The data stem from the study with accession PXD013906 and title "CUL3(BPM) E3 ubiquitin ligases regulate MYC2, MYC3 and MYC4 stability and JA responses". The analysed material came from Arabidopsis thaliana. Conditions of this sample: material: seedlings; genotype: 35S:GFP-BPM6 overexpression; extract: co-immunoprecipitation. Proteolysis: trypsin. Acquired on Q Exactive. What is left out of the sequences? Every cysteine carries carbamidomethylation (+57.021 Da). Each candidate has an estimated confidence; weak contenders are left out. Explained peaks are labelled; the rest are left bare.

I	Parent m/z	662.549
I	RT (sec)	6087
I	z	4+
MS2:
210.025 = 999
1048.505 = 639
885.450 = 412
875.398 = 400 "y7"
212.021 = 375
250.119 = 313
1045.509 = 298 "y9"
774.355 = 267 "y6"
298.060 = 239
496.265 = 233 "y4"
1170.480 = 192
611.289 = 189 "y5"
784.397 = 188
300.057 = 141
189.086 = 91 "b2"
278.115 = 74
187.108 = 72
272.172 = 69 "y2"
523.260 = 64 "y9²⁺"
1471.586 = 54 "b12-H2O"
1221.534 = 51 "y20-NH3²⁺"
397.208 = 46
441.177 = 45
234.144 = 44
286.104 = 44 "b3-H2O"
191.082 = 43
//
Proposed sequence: STDFQERESYDMLGITYDSHPR
Confidence in the match: 90%
Modified residues: none
Explained intensity: 32%
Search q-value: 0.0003
Protein's organism: Arabidopsis thaliana